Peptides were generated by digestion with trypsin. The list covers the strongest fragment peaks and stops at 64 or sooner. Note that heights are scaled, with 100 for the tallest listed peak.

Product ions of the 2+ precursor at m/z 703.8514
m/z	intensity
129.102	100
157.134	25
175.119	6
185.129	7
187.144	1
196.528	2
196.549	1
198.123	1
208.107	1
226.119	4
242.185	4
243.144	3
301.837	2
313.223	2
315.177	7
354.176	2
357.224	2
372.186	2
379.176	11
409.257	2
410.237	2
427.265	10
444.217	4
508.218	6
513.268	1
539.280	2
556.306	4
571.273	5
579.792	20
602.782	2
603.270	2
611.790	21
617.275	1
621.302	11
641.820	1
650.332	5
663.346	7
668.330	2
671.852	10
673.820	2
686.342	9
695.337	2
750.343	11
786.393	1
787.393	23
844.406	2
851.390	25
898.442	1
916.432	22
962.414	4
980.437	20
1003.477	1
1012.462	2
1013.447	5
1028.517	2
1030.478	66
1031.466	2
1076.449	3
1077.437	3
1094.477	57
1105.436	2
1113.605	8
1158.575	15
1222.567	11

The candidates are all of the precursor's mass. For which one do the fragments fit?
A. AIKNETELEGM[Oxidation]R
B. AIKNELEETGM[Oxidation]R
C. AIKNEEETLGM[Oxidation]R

Answer: A

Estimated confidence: 0.99
Annotation: y1 at 175.119; y3 at 379.176; y4 at 508.218; y5 at 621.302; y6 at 750.343; y7 at 851.390; y8 at 980.437; y9 at 1094.477; y10 at 1222.567; y10 2+ at 611.790; y11 2+ at 668.330; b2 at 185.129; b3 at 313.223; b4 at 427.265; b5 at 556.306; b7 at 786.393; b9 at 1028.517; y3-CH4SO at 315.177; y4-CH4SO at 444.217; y6-CH4SO at 686.342; y7-CH4SO at 787.393; y8-CH4SO at 916.432; y8-H2O at 962.414; y9-CH4SO at 1030.478; y9-NH3 at 1077.437; y10-CH4SO at 1158.575; y10-CH4SO 2+ at 579.792; y10-H2O 2+ at 602.782; y10-NH3 2+ at 603.270; b4-H2O at 409.257; b4-NH3 at 410.237; b5-NH3 at 539.280; a2 at 157.134; precursor-CH4SO 2+ at 671.852; precursor-NH3 2+ at 695.337; int(IK) at 242.185; int(KN) at 243.144; int(KNE-H2O) at 354.176; int(KNE) at 372.186